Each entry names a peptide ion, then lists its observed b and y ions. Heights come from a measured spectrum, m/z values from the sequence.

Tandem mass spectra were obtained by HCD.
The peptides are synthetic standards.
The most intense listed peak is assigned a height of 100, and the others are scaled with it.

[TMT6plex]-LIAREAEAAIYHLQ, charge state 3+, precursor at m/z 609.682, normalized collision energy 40
(147.08, 16) "y1"
(260.16, 9) "y2"
(342.24, 2) "b4++"
(343.25, 5) "b1"
(397.22, 4) "y3"
(406.76, 1) "b5++"
(456.34, 4) "b2"
(506.80, 11) "b7++"
(527.38, 2) "b3"
(542.32, 21) "b8++"
(560.28, 1) "y4"
(577.84, 100) "b9++"
(634.38, 67) "b10++"
(715.91, 23) "b11++"
(1012.60, 2) "b7"
(1083.64, 3) "b8"
(1154.67, 16) "b9"
(1267.76, 9) "b10"
(1430.82, 3) "b11"

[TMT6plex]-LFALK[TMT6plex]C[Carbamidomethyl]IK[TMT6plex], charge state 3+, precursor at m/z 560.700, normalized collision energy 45
(343.25, 96) "b1"
(376.28, 76) "y1"
(489.36, 33) "y2"
(490.32, 77) "b2"
(503.83, 11) "y4++"
(516.35, 15) "b5++"
(560.37, 20) "y5++"
(561.36, 100) "b3"
(595.89, 14) "y6++"
(596.37, 23) "b6++"
(649.39, 72) "y3"
(652.91, 3) "b7++"
(669.42, 24) "y7++"
(674.44, 42) "b4"
(1006.65, 13) "y4"
(1190.77, 4) "y6"
(1191.73, 2) "b6"
(1337.84, 4) "y7"

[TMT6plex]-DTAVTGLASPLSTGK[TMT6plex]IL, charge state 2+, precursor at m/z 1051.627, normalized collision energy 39
(345.20, 46) "b1"
(446.24, 50) "b2"
(517.28, 100) "b3"
(602.44, 10) "y3"
(616.35, 61) "b4"
(659.47, 22) "y4"
(717.40, 23) "b5"
(760.51, 15) "y5"
(774.42, 46) "b6"
(847.55, 21) "y6"
(887.50, 33) "b7"
(929.54, 10) "b15++"
(958.54, 24) "b8"
(960.63, 2) "y7"
(986.08, 3) "b16++"
(1045.57, 13) "b9"
(1057.68, 30) "y8"
(1144.71, 12) "y9"
(1215.75, 10) "y10"
(1255.71, 3) "b11"
(1328.84, 2) "y11"
(1385.86, 6) "y12"
(1486.90, 7) "y13"
(1500.81, 1) "b14"
(1657.01, 1) "y15"

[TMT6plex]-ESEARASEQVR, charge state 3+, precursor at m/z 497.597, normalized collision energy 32
(175.12, 17) "y1"
(274.19, 1) "y2"
(359.21, 4) "b1"
(401.72, 7) "b5++"
(402.25, 6) "y3"
(423.23, 1) "y7++"
(446.24, 5) "b2"
(458.75, 100) "y8++"
(480.75, 2) "b7++"
(531.29, 6) "y4"
(545.27, 17) "b8++"
(566.79, 9) "y10++"
(575.29, 48) "b3"
(609.30, 28) "b9++"
(618.32, 12) "y5"
(646.32, 5) "b4"
(658.84, 14) "b10++"
(689.36, 16) "y6"

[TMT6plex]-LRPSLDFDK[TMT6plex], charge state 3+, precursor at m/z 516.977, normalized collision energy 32
(250.18, 6) "b2++"
(342.22, 3) "b4++"
(343.25, 1) "b1"
(376.28, 25) "y1"
(398.77, 3) "b5++"
(456.28, 100) "b6++"
(491.30, 21) "y2"
(499.36, 2) "b2"
(525.79, 2) "y7++"
(529.81, 4) "b7++"
(587.33, 31) "b8++"
(603.84, 1) "y8++"
(638.37, 51) "y3"
(753.40, 15) "y4"
(866.48, 2) "y5"
(911.55, 4) "b6"
(1050.57, 3) "y7"
(1173.65, 2) "b8"

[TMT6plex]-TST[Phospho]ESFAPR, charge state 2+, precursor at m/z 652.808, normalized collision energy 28
(175.12, 30) "y1"
(272.17, 86) "y2"
(331.22, 27) "b1"
(343.21, 61) "y3"
(418.25, 15) "b2"
(490.28, 30) "y4"
(577.31, 66) "y5"
(599.26, 22) "b3"
(706.35, 100) "y6"
(728.31, 15) "b4"
(815.34, 9) "b5"
(962.41, 9) "b6"
(1033.44, 35) "b7"
(1130.50, 6) "b8"

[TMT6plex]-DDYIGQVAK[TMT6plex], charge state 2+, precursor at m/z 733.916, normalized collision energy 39
(345.20, 25) "b1"
(376.28, 43) "y1"
(447.31, 36) "y2"
(460.22, 100) "b2"
(546.38, 17) "y3"
(623.29, 42) "b3"
(674.44, 5) "y4"
(731.46, 28) "y5"
(736.37, 17) "b4"
(793.39, 11) "b5"
(844.55, 7) "y6"
(921.45, 17) "b6"
(1007.61, 6) "y7"
(1020.52, 7) "b7"
(1091.56, 3) "b8"
(1122.64, 2) "y8"

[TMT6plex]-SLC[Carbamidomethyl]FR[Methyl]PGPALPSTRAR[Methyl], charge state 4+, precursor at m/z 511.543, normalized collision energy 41
(189.13, 41) "y1"
(208.64, 3) "y3++"
(259.16, 9) "y4++"
(260.17, 13) "y2"
(302.68, 1) "y5++"
(317.20, 19) "b1"
(328.20, 6) "y9+++"
(351.21, 46) "y6++"
(379.56, 4) "y11+++"
(407.75, 11) "y7++"
(416.27, 2) "y3"
(430.29, 29) "b2"
(436.26, 10) "y12+++"
(443.27, 11) "y8++"
(454.25, 14) "b5++"
(485.28, 7) "y13+++"
(491.79, 34) "y9++"
(502.78, 3) "b6++"
(520.30, 44) "y10++"
(531.29, 100) "b7++"
(538.63, 5) "y14+++"
(568.83, 98) "y11++"
(576.32, 9) "y15+++"
(579.82, 8) "b8++"
(590.32, 47) "b3"
(595.33, 8) "b14+++"
(604.35, 8) "y5"
(615.34, 78) "b9++"
(619.01, 3) "b15+++"
(671.88, 21) "b10++"
(701.41, 35) "y6"
(737.39, 13) "b4"
(807.44, 3) "y14++"
(814.49, 4) "y7"
(863.98, 2) "y15++"
(1039.60, 3) "y10"
(1158.63, 4) "b8"

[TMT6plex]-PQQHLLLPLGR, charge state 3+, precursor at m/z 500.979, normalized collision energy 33
(175.12, 5) "y1"
(221.64, 5) "y4++"
(232.14, 2) "y2"
(278.18, 1) "y5++"
(345.22, 2) "y3"
(360.70, 100) "b4++"
(417.25, 63) "b5++"
(442.28, 54) "y4"
(455.28, 10) "b2"
(459.80, 8) "y8++"
(473.79, 28) "b6++"
(530.33, 6) "b7++"
(555.36, 31) "y5"
(583.34, 36) "b3"
(668.45, 45) "y6"
(720.40, 16) "b4"
(781.53, 14) "y7"
(918.59, 1) "y8"

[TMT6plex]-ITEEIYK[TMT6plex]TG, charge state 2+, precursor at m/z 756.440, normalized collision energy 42
(343.25, 50) "b1"
(444.30, 25) "b2"
(534.34, 32) "y3"
(573.34, 38) "b3"
(668.40, 6) "b7++"
(697.41, 37) "y4"
(702.39, 100) "b4"
(810.49, 16) "y5"
(815.47, 44) "b5"
(939.53, 11) "y6"
(978.53, 17) "b6"
(1068.58, 5) "y7"
(1169.63, 14) "y8"

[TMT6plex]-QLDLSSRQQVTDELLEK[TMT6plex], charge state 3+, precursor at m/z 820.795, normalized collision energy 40
(358.23, 64) "b1"
(376.28, 80) "y1"
(471.31, 20) "b2"
(505.32, 45) "y2"
(515.30, 13) "b7++"
(579.33, 6) "b8++"
(586.34, 100) "b3"
(588.34, 3) "y8++"
(618.40, 34) "y3"
(643.36, 11) "b9++"
(692.89, 4) "b10++"
(699.42, 29) "b4"
(731.49, 15) "y4"
(743.41, 4) "b11++"
(786.46, 22) "b5"
(800.93, 50) "b12++"
(860.53, 28) "y5"
(865.45, 25) "b13++"
(873.49, 15) "b6"
(921.99, 13) "b14++"
(938.02, 12) "y14++"
(975.56, 11) "y6"
(995.54, 3) "y15++"
(1029.59, 5) "b7"
(1052.08, 5) "y16++"
(1076.60, 14) "y7"
(1175.67, 5) "y8"